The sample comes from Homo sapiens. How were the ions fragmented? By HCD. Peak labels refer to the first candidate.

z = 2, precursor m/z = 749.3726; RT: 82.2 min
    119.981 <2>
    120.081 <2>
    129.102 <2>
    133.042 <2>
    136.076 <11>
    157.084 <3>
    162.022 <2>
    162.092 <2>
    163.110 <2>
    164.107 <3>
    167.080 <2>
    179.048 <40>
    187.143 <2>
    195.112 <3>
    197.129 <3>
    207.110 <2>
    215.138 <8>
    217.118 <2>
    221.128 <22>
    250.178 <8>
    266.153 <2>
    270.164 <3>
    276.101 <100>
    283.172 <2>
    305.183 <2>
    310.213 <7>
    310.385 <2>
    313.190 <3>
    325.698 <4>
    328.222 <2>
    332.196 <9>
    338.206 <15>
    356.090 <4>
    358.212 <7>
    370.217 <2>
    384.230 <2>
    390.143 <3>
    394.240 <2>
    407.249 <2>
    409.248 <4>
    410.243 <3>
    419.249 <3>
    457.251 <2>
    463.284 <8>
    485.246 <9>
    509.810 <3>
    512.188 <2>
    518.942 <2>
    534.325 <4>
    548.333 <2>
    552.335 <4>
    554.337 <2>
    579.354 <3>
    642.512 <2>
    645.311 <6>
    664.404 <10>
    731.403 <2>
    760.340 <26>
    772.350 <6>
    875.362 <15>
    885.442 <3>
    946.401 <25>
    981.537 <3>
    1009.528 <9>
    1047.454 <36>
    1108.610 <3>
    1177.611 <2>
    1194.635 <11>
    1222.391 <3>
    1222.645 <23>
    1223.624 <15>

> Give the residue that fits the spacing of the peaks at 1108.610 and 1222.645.
A gap of 114.035 fits asparagine (N), residue mass 114.043.

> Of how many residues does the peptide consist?
Its length is 13 residues.

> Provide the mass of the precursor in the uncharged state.
1496.731 Da; that is (m/z − 1.00728) times 2.

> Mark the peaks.
133.042  imm. C(cam)
179.048  y1
187.143  int LT-CO
197.129  a2
207.110  b2-H2O
215.138  int LT
276.101  y2
310.213  a3
328.222  int LLT
338.206  b3
370.217  int RVN
390.143  y3
485.246  int DRVN
534.325  b5-H2O
552.335  b5
645.311  y5
760.340  y6
875.362  y7
946.401  y8
981.537  a9
1009.528  b9
1047.454  y9
1108.610  b10
1222.645  b11

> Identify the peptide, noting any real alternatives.
(-17.03)-QLLLTADDRVNPC(+57.02)
Estimated confidence: 0.99

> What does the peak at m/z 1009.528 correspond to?
m/z 1009.528 is labelled b9, which refers to the first 9 residues (QLLLTADDR), charge 1+.

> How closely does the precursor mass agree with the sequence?
The error is +0.9 ppm, given a calculated m/z of 749.3719.

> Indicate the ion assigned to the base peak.
What appears at m/z 276.101 is y2, namely the last 2 residues (PC), charge 1+.

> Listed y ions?
y1, y2, y3, y5, y6, y7, y8 and y9.